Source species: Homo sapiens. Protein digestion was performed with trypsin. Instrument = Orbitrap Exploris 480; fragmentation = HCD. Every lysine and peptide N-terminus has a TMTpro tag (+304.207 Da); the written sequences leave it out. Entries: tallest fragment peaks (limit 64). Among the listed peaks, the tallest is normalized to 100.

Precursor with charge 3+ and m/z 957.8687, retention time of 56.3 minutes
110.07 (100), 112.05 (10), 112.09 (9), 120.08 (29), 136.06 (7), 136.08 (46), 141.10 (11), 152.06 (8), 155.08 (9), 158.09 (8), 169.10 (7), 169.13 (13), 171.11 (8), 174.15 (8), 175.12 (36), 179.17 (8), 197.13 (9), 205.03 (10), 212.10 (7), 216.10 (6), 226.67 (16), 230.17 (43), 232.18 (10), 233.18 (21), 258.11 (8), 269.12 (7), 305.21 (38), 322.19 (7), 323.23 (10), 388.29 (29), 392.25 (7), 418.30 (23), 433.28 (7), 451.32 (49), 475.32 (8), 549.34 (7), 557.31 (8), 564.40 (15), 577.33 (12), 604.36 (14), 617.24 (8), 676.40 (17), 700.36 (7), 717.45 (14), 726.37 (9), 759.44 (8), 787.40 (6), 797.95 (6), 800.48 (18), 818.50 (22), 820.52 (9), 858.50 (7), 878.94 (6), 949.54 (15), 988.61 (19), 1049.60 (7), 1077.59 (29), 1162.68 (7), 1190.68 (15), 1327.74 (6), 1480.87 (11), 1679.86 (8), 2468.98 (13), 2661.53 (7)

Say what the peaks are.
110.07 is H immonium; 305.21 is whole tag; 418.30 is b1; 451.32 is y1; 475.32 is b2; 564.40 is y2; 604.36 is b3; 717.45 is b4; 797.95 is b12²⁺; 800.48 is b5-H2O; 818.50 is b5; 820.52 is y5; 949.54 is b6; 988.61 is y7; 1049.60 is a7; 1077.59 is b7; 1162.68 is y9; 1190.68 is b8; 1327.74 is b9

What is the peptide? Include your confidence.
LGELTMQLHPVADSSPAGAQIK, probability 99%

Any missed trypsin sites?
Count: 0.